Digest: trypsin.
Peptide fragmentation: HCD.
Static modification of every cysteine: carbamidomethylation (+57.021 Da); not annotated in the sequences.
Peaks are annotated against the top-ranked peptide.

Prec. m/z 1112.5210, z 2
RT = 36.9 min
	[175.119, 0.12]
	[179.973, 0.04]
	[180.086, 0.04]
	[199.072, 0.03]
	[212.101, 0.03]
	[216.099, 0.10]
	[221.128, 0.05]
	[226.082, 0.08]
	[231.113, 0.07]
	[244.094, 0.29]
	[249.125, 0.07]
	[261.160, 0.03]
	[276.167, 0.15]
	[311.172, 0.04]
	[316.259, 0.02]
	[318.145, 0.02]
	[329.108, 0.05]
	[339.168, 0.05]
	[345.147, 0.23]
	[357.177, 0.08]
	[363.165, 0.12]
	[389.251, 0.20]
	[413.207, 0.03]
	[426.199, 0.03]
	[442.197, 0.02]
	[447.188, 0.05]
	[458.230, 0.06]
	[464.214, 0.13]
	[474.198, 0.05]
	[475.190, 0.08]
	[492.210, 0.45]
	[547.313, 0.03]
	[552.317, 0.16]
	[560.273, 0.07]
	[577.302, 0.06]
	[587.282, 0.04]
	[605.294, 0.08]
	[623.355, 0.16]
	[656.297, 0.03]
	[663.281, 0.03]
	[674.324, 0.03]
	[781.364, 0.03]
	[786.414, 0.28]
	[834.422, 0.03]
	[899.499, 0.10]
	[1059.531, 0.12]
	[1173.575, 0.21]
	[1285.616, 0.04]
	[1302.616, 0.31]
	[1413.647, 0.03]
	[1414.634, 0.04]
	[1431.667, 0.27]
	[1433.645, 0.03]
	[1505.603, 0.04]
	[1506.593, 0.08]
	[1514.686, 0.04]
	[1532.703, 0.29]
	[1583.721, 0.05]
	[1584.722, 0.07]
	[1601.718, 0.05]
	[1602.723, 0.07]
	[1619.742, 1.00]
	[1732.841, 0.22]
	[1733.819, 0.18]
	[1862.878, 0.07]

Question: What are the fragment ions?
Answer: [(175.119, "y1"), (276.167, "y2"), (389.251, "y3"), (552.317, "y4"), (623.355, "y5"), (786.414, "y6"), (899.499, "y7"), (1059.531, "y8"), (1173.575, "y9"), (1302.616, "y10"), (1431.667, "y11"), (1532.703, "y12"), (1619.742, "y13"), (1732.841, "y14"), (249.125, "b2"), (363.165, "b3"), (492.210, "b4"), (605.294, "b5"), (1413.647, "y11-H2O"), (1414.634, "y11-NH3"), (1514.686, "y12-H2O"), (1601.718, "y13-H2O"), (1602.723, "y13-NH3"), (231.113, "b2-H2O"), (474.198, "b4-H2O"), (221.128, "a2"), (464.214, "a4"), (577.302, "a5"), (216.099, "internal-TN"), (226.082, "internal-NE-H2O"), (244.094, "internal-NE"), (339.168, "internal-NEI-H2O"), (357.177, "internal-NEI")]

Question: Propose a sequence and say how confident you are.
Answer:
1. FTNEISTEENCIYAYITR (99%)

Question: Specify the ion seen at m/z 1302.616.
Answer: Identity of m/z 1302.616: y10 - the last 10 residues (ENCIYAYITR), charge 1+.

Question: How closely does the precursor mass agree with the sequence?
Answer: Error in ppm: +5.4 (calculated m/z 1112.5150).